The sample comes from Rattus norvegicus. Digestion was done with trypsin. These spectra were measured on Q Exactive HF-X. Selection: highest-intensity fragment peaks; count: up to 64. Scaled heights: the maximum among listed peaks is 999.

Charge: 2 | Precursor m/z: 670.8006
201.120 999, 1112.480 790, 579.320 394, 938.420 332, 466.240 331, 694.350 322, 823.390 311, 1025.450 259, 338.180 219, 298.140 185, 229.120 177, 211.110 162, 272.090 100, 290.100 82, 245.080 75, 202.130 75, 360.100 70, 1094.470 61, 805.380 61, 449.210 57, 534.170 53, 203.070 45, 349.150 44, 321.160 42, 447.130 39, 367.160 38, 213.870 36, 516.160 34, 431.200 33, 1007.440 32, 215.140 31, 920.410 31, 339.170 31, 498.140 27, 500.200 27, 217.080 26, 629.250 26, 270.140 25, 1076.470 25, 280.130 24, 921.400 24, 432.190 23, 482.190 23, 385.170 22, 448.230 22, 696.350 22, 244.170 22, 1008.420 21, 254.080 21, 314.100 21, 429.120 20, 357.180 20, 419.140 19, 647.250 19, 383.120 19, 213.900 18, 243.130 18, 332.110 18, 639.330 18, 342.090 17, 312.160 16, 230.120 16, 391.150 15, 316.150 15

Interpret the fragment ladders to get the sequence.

From precursor m/z 670.8006 and charge 2+, the neutral mass comes to 1339.587 Da.

y ions read from the C-terminal end; the starting point is water plus a proton (19.018):
y2 338.180: +319.162 = a gap that could be R + Y
y3 466.240: +128.060 = Q
y4 579.320: +113.080 = L/I
y5 694.350: +115.030 = D
y6 823.390: +129.040 = E
y7 938.420: +115.030 = D
y8 1025.450: +87.030 = S
y9 1112.480: +87.030 = S
Gap between the last y ion and the whole peptide (MH+): 228.11 = a gap that could be D + L/I, or E + V

b series from the N-terminal end, starting value H+ (1.007):
b2 229.120: +228.113 = a gap that could be D + L/I, or E + V, or M + P
b3 316.150: +87.030 = S
b 647.250: +331.100 = an unresolved gap

These steps get as far as [228.113]SSDEDLQ[319.162], leaving the gaps open. Read L as L or I.

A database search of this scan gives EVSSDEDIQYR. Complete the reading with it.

228.113 = EV (calculated 228.111)
319.162 = YR (calculated 319.164)
Whole peptide: calculated 1339.589 Da, measured 1339.587.

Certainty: 99%
Identified fragments: y2 = 338.180 | y3 = 466.240 | y4 = 579.320 | y5 = 694.350 | y6 = 823.390 | y7 = 938.420 | y8 = 1025.450 | y9 = 1112.480 | b2 = 229.120 | b3 = 316.150 | b6 = 647.250 | y3-H2O = 448.230 | y3-NH3 = 449.210 | y5-NH3++ = 339.170 | y6-H2O = 805.380 | y7-H2O = 920.410 | y7-NH3 = 921.400 | y8-H2O = 1007.440 | y8-NH3 = 1008.420 | y9-H2O = 1094.470 | b2-H2O = 211.110 | b3-H2O = 298.140 | b4-H2O = 385.170 | b5-H2O = 500.200 | a2 = 201.120 | int(SSD) = 290.100 | int(SDE-H2O) = 314.100 | int(SDE) = 332.110 | int(DED-H2O) = 342.090 | int(DED) = 360.100 | int(SSDE) = 419.140